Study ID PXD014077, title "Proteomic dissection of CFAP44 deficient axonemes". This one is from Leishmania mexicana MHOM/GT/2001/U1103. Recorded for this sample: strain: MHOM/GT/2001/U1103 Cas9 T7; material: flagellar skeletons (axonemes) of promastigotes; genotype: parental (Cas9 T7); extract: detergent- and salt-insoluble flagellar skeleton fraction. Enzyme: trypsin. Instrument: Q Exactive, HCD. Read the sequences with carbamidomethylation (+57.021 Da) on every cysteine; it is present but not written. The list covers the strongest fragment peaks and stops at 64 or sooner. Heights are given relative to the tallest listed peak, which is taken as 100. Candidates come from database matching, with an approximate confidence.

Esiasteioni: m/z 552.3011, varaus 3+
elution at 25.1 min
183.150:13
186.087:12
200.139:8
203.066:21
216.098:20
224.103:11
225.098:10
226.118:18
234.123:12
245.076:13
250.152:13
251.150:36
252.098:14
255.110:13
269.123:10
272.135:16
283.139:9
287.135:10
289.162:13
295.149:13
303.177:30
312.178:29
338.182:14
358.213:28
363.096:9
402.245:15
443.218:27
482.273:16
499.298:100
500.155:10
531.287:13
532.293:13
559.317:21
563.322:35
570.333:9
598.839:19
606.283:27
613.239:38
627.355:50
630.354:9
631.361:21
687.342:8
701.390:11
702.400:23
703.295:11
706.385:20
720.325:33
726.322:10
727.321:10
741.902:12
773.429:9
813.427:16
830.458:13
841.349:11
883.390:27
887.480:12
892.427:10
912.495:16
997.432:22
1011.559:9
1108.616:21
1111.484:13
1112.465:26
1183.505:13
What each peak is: b3-H2O (226.118), y6++ (358.213), y5 (559.317), y10++ (563.322), y11++ (598.839), y13++ (706.385), y14++ (741.902), y7-NH3 (813.427), y8-NH3 (912.495), y9-NH3 (1011.559), y10-NH3 (1108.616)
Hits: {"ATASQAPVVDRPSSIR": "highly likely, 90%"}
Molecular formula: C69H119N23O24
Monoisotopic mass: 1653.8798 Da
Error: +1.0 ppm
Cleavages seen: 6 of 15
Protein: C2 domain-containing protein (LMXM_33_2540, E9B545)
Position in protein: 380-395
Taxon: Leishmania mexicana
Precursor neutral mass: 1653.881 Da
Residues whose order the peaks leave open: A1-T2, S4-Q5, P7-D10, P12-R16
Likely co-fragmented peptide: IHSCDLDGQGAPINR [z=3] - b2 (251.150), y2 (289.162), b3 (338.182), y3 (402.245), y4 (499.298), y5 (570.333), b5 (613.239), y6 (627.355), b6 (726.322), b7 (841.349)